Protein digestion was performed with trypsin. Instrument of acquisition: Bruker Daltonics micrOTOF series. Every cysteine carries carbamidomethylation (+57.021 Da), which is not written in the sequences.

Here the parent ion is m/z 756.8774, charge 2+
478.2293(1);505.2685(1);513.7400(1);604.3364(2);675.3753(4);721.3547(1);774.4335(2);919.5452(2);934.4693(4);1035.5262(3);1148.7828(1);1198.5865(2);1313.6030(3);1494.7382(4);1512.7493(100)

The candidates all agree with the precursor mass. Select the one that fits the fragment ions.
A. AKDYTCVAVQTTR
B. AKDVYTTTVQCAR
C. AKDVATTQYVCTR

A. The b and y ions that match come to 10 for A, 3 for B and 3 for C.

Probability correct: 0.99
What each peak is: 478.2293 = b4 | 505.2685 = y4 | 604.3364 = y5 | 675.3753 = y6 | 721.3547 = y12++ | 774.4335 = y7 | 934.4693 = y8 | 1035.5262 = y9 | 1198.5865 = y10 | 1313.6030 = y11